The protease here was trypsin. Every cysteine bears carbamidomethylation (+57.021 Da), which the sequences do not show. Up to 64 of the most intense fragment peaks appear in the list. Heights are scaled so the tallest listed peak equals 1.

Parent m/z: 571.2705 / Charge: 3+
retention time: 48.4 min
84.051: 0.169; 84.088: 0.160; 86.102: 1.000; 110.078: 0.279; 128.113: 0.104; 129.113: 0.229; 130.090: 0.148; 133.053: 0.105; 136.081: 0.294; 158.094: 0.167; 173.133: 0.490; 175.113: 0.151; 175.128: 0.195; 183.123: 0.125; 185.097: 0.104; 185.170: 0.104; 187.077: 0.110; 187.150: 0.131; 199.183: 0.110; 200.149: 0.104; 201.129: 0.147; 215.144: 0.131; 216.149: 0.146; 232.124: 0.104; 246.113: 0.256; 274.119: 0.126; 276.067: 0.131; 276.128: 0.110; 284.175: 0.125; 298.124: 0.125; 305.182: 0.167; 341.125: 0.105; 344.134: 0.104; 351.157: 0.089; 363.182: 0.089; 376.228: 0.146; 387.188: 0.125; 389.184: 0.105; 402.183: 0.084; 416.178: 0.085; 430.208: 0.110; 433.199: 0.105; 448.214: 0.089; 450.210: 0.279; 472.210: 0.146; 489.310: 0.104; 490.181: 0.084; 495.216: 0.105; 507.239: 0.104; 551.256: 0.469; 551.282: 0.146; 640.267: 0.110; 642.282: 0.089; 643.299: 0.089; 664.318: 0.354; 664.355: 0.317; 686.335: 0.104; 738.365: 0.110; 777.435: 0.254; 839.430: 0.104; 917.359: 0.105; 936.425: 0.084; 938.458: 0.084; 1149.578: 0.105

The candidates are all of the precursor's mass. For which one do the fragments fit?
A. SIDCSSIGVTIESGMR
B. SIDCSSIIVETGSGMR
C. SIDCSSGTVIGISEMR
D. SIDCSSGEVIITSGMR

D, which is SIDCSSGEVIITSGMR.

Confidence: 99%
Identified fragments: 129.113 R immonium, 158.094 y1-NH3, 173.133 a2, 175.113 y1, 201.129 b2, 276.128 y5²⁺, 363.182 y3, 433.199 y4-NH3, 450.210 y4, 551.256 y5, 664.355 y6, 777.435 y7, 917.359 b9-H2O, 1149.578 y11